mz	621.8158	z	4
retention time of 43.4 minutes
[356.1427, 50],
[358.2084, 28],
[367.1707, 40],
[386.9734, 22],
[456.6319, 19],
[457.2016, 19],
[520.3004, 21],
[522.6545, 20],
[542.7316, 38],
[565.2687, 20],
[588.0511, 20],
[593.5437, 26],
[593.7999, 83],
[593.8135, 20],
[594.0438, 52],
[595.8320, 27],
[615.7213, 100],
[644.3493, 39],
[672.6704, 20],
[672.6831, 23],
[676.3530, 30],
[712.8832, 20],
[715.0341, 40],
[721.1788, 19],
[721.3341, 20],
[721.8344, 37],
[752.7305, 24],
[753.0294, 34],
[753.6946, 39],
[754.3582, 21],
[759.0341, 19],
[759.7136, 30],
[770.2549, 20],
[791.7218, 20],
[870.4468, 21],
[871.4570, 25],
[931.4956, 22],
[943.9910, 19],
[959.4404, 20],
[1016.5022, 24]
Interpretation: LPEEEFTVDHPFIFFIRHNP
Confidence in the match: 90%
Also possible: none found
PTMs: none
Formula: C119H166N28O31
Theoretical neutral mass: 2483.2274 Da
Intensity explained: 19%
Backbone bonds with an ion: 9 of 19
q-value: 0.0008
Protein: Leukocyte elastase inhibitor A (Serpinb1a, Q9D154)
Location: 347-366
Measured neutral mass: 2483.234 Da
Order not shown by the fragments: P2-E4, T7-D9, I13-R17, H18-P20
Ions assigned: 367.1707 y3, 593.5437 y19++++, 595.8320 y9++, 644.3493 y10++, 672.6704 y16+++, 712.8832 y11++, 721.3341 b12++, 870.4468 y14++, 943.9910 y15++

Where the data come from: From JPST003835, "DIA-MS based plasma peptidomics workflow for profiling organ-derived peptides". Origin (species): Mus musculus. Sample details: material: pancreas; extract: endogenous peptide extract. Peptides analyzed as is, no protease digest. The peptides were measured on timsTOF HT.